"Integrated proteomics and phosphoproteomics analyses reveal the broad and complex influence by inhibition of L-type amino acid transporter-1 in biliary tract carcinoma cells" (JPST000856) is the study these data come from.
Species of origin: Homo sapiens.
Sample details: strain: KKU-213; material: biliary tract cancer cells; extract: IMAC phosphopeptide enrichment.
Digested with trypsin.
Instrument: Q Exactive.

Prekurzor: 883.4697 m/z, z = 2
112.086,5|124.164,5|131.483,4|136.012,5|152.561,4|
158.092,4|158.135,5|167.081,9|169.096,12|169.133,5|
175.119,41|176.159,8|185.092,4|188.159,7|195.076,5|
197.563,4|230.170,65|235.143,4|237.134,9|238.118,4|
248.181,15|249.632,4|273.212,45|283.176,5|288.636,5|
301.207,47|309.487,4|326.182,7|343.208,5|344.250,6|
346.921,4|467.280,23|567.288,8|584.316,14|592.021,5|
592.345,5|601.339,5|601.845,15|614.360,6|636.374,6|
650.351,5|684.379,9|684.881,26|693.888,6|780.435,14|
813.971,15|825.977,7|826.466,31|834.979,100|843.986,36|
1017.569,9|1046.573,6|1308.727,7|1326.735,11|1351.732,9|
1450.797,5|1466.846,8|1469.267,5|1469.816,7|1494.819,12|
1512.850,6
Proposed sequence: (tmt)-APS(ph)PAPRPVPGSPAR, fairly confident
Mods: a TMT 6/10/11-plex tag on the N-terminus and phosphorylation on S3
Precursor mass error: +0.5 ppm
Matched intensity: 38%
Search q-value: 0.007
From protein: Rootletin (CROCC, Q5TZA2)
Protein positions: 1449-1463
Neutral mass: 1764.925 Da
Peak identities: 112.086 (Imm-R-NH3), 158.092 (y1-NH3), 175.119 (y1), 230.170 (whole tag), 273.212 (a1), 301.207 (b1), 326.182 (y3-NH3), 343.208 (y3), 467.280 (b3-H3PO4), 567.288 (y6-NH3), 584.316 (y6), 601.339 (y12++), 684.379 (y14-H3PO4++), 780.435 (y8)